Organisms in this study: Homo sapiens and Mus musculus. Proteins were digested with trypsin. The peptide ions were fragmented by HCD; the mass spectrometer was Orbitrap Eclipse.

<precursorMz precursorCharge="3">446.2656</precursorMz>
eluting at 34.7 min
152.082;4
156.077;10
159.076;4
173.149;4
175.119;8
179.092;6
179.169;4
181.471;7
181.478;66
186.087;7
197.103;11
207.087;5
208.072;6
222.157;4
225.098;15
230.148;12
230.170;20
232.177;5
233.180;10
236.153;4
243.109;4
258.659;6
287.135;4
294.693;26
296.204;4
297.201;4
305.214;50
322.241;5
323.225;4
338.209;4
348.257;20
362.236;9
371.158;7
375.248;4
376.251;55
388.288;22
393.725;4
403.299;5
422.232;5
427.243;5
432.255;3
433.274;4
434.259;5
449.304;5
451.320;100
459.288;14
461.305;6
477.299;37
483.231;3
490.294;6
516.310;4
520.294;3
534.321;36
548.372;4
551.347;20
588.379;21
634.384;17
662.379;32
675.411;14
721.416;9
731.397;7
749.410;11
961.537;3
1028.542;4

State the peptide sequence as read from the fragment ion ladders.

The precursor m/z of 446.2656 at charge 3+ translates to a neutral mass of 1335.775 Da.

y fragments, read from the C-terminus, starting with one water and one proton (19.018):
y1 451.320: +432.302 = K(+304.21)
y2 588.379: +137.059 = H
y3 675.411: +87.032 = S
y? 961.537: +286.126 = an unassigned stretch
Step from the last y ion to MH+: 375.25 = A with the terminal +304.21

b series, reading in from the N-terminus, initial value a proton (1.007):
b1 376.251: +375.244 = A with the terminal +304.21
b2 477.299: +101.048 = T
b3 534.321: +57.022 = G
b4 662.379: +128.058 = Q
b5 749.410: +87.031 = S
Beyond the last b ion, up to the whole peptide (MH+, less water): 569.36 = a gap consistent with H + K(+304.21)

The match is the peptide [+304.2071]-ATGQSHK[+304.2071]. Its calculated mass is 1335.776 Da.

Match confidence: near certain
Assigned peaks: internal-TG (159.076); internal-GQ (186.087); internal-SH-CO (197.103); internal-SH-H2O (207.087); internal-SH (225.098); internal-TGQ (287.135); y2++ (294.693); tag ion (305.214); y3++ (338.209); a1 (348.257); b1 (376.251); y4-NH3++ (393.725); y5-NH3++ (422.232); a2 (449.304); y1 (451.320); b2-H2O (459.288); b2 (477.299); b3-H2O (516.310); b3 (534.321); y2 (588.379); a4 (634.384); b4 (662.379); y3 (675.411); a5 (721.416); b5-H2O (731.397); b5 (749.410); y6 (961.537)